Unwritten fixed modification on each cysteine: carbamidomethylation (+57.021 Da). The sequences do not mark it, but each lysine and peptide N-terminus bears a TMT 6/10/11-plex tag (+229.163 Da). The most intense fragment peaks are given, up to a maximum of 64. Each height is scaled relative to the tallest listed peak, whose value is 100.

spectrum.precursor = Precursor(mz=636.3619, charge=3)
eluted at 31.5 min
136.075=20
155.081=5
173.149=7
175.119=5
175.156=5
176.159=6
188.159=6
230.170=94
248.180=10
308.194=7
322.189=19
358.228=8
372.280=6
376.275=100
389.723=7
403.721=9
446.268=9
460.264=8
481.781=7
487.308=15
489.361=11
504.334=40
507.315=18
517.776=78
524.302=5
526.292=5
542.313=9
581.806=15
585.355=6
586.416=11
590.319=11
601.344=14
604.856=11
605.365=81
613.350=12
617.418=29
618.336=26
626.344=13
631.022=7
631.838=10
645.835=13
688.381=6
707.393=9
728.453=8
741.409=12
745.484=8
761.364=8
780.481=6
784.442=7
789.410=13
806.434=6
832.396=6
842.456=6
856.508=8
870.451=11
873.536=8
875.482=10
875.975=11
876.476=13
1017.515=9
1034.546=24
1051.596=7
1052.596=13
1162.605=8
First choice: RQEYLDQQLQK, very high, 99%
Modifications: only the fixed ones; Monoisotopic mass: 1906.0678 Da; Mass error: -2.1 ppm; Intensity explained: 55%; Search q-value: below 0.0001; Protein: Kinesin-like protein KIF13B (KIF13B, Q9NQT8); Protein positions: 1102-1112; Residues the ladder does not order: R1-E3
Explained peaks:
136.075=20 Y immonium
155.081=5 ?
173.149=7 ?
175.119=5 ?
175.156=5 ?
176.159=6 ?
188.159=6 ?
230.170=94 cleaved tag
248.180=10 ?
308.194=7 ?
322.189=19 b3 2+
358.228=8 ?
372.280=6 ?
376.275=100 y1
389.723=7 ?
403.721=9 b4 2+
446.268=9 ?
460.264=8 b5 2+
481.781=7 ?
487.308=15 y2-NH3
489.361=11 ?
504.334=40 y2
507.315=18 ?
517.776=78 b6 2+
524.302=5 ?
526.292=5 ?
542.313=9 ?
581.806=15 b7 2+
585.355=6 ?
586.416=11 ?
590.319=11 ?
601.344=14 ?
604.856=11 ?
605.365=81 ?
613.350=12 ?
617.418=29 y3
618.336=26 ?
626.344=13 b3-NH3
631.022=7 ?
631.838=10 ?
645.835=13 b8 2+
688.381=6 y9-H2O 2+
707.393=9 ?
728.453=8 y4-NH3
741.409=12 ?
745.484=8 y4
761.364=8 ?
780.481=6 ?
784.442=7 ?
789.410=13 b4-NH3
806.434=6 b4
832.396=6 ?
842.456=6 ?
856.508=8 y5-NH3
870.451=11 ?
873.536=8 y5
875.482=10 ?
875.975=11 ?
876.476=13 ?
1017.515=9 b6-NH3
1034.546=24 b6
1051.596=7 ?
1052.596=13 ?
1162.605=8 b7

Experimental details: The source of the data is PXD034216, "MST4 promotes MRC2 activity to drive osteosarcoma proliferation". Sampled organism(s): Homo sapiens. The digestion used trypsin. The fragmentation method was HCD, and the measurements were made on Orbitrap Fusion.